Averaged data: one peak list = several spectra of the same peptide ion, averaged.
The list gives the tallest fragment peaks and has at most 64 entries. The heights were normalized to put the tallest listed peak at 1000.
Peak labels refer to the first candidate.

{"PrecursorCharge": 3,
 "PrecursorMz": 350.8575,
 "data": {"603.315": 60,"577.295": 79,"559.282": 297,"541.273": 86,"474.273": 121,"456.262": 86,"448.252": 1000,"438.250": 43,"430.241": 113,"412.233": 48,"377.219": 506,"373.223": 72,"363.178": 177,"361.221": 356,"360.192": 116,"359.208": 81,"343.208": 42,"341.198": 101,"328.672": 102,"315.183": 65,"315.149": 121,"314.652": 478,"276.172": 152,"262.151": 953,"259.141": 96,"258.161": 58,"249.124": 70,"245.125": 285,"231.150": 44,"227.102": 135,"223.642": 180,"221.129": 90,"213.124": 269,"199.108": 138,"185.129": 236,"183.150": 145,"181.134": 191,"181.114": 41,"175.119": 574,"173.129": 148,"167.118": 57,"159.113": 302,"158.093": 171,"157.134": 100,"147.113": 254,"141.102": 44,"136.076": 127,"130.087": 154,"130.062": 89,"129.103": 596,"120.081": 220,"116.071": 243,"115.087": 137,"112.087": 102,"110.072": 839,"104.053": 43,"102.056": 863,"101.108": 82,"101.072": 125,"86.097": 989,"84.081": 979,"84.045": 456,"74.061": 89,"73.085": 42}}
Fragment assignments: 175.119 [y1 +R] | 262.151 [y2 +S] | 361.221 [y3 +V] | 181.114 [y3++] | 448.252 [y4 +S] | 577.295 [y5 +E] | 259.141 [y7+++ +TP] | 276.172 [b2 +KF] | 377.219 [b3 +T] | 474.273 [b4 +P] | 603.315 [b5 +E] | 158.093 [y1-NH3] | 245.125 [y2-NH3] | 343.208 [y3-H2O] | 430.241 [y4-H2O] | 559.282 [y5-H2O] | 328.672 [y6-H2O++] | 258.161 [b2-H2O] | 359.208 [b3-H2O] | 360.192 [b3-NH3] | 456.262 [b4-H2O] | 101.108 [a1] | 74.061 [immonium T] | 84.045 [immonium E-H2O] | 84.081 [immonium K-NH3] | 102.056 [immonium E] | 112.087 [immonium R-NH3] | 120.081 [immonium F]
Putative peptide: KFTPESVSR
P(correct): 0.99
Other possibilities: nothing close
Modifications: none | Chemical formula: C46H75N13O15 | Explained intensity: 54% | Bonds covered: 7 of 8 | Organism: Escherichia coli

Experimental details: The analysed material came from Escherichia coli. The experiment used HCD for fragmentation.